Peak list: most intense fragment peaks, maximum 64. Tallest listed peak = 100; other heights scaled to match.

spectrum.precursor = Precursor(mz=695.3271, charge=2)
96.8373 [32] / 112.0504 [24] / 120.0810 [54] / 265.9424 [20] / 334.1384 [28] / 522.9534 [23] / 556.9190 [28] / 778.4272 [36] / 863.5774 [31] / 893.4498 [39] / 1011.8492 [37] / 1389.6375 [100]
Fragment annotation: 778.4272 [y6]; 893.4498 [y7 +D]; 334.1384 [b3 +FAD]; 1389.6375 [p]; 120.0810 [imm F]
Best match: FADYDEARFQK, probability 0.90
Mods: none
Error: +2.6 ppm
Intensity explained: 57%
Cleavages seen: 3 of 10
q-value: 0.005
Neutral mass: 1388.640 Da
Residues whose order the peaks leave open: F1-D3, E6-K11

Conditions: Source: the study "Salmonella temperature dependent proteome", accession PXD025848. Material from Salmonella enterica subsp. enterica serovar Typhimurium str. 14028S was analysed. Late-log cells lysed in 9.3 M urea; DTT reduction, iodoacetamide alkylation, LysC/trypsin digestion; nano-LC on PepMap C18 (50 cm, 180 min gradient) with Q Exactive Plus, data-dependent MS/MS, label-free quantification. The sample: strain: 14028s (NCTC 12023); genotype: wild type; material: whole cell lysate; treatment: growth temperature 20 °C; medium: LB medium. Peptides were generated by digestion with trypsin.